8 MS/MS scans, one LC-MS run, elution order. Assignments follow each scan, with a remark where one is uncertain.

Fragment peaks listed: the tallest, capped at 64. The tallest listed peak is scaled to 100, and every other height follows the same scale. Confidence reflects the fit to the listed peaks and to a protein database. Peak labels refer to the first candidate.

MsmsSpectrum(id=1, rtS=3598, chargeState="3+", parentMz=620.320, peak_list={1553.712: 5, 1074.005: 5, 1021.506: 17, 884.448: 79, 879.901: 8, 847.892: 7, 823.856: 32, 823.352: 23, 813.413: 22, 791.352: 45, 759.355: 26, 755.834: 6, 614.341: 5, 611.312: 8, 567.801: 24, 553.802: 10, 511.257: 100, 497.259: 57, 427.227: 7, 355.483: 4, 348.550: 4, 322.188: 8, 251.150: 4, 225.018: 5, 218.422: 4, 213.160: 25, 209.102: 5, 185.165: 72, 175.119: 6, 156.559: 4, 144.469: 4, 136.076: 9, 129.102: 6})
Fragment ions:
175.119 y1 +R
322.188 y2 +F
1021.506 b8
511.257 b8++
567.801 b9++ +I
136.076 Imm-Y
Best match: YIKLNEEMITETAFR picked at isotope +1
Match probability: 60%
Competing matches: something unlisted [40%]

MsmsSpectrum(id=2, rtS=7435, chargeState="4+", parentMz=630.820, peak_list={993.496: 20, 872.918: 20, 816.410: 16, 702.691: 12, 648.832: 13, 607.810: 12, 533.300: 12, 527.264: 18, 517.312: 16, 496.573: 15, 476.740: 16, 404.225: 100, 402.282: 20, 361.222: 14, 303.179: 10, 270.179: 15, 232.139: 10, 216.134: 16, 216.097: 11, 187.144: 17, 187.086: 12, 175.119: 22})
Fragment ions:
175.119 y1 +R
232.139 y2 +G
303.179 y3 +A
527.264 b6
607.810 b12++
Best match: QGARGGC[Carbamidomethyl]ITLISSEGYVSSKYAGR picked at isotope +3
Match probability: 60%
Competing matches: something unlisted [40%]

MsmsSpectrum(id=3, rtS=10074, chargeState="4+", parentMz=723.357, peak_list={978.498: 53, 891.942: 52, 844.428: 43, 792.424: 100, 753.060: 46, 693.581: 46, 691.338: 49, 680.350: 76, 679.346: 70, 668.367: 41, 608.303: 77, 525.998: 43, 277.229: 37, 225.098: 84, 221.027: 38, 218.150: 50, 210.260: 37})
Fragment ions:
218.150 y2 +AK
608.303 y5 +FQD
679.346 y6 +A
792.424 y7 +L
978.498 y9 +GE
225.098 b2 +SH
891.942 b15++
680.350 y6 iso1
Best match: SHC[Carbamidomethyl]LKLEENIKTAEEQGELAFQDAK picked at isotope +2
Match probability: 85%
Competing matches: something unlisted [15%]
Molecular formula: C123H198N34O44S | Monoisotopic mass: 2887.4022 Da

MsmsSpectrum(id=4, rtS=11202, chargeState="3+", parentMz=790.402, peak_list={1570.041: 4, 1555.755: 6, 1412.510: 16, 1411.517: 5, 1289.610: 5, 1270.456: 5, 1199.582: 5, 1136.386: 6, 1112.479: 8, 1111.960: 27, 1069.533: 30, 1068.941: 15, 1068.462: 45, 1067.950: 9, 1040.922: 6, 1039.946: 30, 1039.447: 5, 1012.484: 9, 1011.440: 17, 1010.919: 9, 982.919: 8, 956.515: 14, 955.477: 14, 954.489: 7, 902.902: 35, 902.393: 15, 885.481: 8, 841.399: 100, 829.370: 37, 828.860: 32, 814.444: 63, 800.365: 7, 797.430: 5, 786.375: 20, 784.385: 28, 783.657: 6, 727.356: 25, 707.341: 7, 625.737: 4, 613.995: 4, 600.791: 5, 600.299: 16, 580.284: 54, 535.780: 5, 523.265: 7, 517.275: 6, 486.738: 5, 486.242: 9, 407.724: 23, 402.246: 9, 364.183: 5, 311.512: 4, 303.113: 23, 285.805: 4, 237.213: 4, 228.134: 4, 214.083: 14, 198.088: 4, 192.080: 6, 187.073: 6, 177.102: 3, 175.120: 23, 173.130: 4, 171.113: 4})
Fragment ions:
175.120 y1 +R
402.246 y3 +LN
517.275 y4 +D
814.444 y7 +PTV
407.724 y7++
885.481 y8 +A
956.515 y9 +A
303.113 b2 +C[Propionamide]Q
486.242 b8++
535.780 b9++ +V
1199.582 b10 +E
600.299 b10++
707.341 b12++ +VD
1555.755 b14 +AA
Best match: C[Propionamide]QLGDRLNVEVDAAPTVDLNR
Match probability: 75%
Competing matches: something unlisted [25%]

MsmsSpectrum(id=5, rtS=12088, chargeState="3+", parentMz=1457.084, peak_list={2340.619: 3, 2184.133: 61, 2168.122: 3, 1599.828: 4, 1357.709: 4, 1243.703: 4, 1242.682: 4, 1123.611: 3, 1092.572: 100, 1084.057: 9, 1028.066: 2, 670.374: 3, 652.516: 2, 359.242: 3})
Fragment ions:
2184.133 y19
1092.572 y19++
670.374 b12++
1084.057 y19-NH3++
Best match: HSITLGWGKPVYDGGAPIIGYVVEMRPKIADASPDEGWKR picked at isotope +3
Match probability: 55%
Competing matches: something unlisted [45%]

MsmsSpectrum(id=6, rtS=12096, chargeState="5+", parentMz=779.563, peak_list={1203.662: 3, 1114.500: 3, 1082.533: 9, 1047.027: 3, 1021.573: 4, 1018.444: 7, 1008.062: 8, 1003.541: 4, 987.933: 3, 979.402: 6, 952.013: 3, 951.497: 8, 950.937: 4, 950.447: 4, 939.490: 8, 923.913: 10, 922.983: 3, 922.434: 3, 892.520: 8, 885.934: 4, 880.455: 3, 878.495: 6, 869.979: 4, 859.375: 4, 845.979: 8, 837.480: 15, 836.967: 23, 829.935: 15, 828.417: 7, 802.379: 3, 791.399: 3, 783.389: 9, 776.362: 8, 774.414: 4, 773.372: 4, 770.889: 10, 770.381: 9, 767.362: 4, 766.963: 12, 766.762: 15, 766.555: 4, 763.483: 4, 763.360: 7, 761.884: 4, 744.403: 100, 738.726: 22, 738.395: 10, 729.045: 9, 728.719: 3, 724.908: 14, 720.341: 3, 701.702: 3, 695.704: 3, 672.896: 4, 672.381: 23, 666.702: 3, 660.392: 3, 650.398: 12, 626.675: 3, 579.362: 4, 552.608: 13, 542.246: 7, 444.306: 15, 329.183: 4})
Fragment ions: none made
Best match: no reliable match

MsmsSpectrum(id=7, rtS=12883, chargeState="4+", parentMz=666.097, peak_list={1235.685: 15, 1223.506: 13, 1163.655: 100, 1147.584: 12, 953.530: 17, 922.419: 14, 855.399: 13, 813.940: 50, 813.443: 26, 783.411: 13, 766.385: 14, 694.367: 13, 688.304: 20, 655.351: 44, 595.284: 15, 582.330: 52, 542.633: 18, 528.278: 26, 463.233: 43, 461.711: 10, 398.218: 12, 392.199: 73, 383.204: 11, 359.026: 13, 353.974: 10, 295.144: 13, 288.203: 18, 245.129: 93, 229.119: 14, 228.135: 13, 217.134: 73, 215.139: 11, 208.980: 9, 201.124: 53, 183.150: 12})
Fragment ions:
398.218 y3 +NHK
655.351 y6 +GSI
783.411 y7 +Q
953.530 y9 +GL
1163.655 y11 +PL
582.330 y11++
813.443 y15++
542.633 y15+++
528.278 b6
688.304 b7 +C[Carbamidomethyl]
922.419 b9 +FS
461.711 b9++
766.385 y7-NH3
383.204 y7-H2O++
392.199 PFF internal
463.233 PFFA internal
813.940 y15++ iso1
Best match: AGKAEAC[Carbamidomethyl]FSLPFFAPLGLQGSINHK picked at isotope +1
Match probability: 90%
Molecular formula: C122H186N32O33S | Monoisotopic mass: 2659.3581 Da

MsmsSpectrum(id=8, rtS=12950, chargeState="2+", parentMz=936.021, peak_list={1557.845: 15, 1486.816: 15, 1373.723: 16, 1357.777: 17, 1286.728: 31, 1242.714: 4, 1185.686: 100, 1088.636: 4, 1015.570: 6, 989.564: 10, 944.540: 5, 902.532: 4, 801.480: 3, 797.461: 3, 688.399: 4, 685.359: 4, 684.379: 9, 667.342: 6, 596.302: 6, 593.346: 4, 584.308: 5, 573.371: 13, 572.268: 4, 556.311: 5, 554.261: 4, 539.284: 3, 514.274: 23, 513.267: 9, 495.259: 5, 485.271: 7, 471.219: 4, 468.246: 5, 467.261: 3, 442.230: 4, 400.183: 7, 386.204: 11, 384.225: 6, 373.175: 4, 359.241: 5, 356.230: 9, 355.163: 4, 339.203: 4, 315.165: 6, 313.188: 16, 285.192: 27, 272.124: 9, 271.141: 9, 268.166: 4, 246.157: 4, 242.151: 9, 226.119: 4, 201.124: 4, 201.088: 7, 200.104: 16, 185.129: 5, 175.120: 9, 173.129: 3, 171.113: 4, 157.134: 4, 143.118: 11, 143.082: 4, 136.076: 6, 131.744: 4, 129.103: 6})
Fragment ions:
175.120 y1 +R
1286.728 y12
1486.816 y14 +AE
1557.845 y15 +A
200.104 b2 +AQ
313.188 b3 +L
384.225 b4 +A
584.308 b6 +AE
285.192 a3
356.230 a4
556.311 a6
272.124 AAE internal
Best match: AQLAAEALKQANRVSGSR picked at isotope +1
Match probability: 65%
Competing matches: AQLAEAALKQANRVSGSR picked at isotope +1 [5%]; something unlisted [30%]
These differ by one swap of neighbours.

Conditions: Proteolysis was carried out with trypsin. What were the spectra measured on? Q Exactive.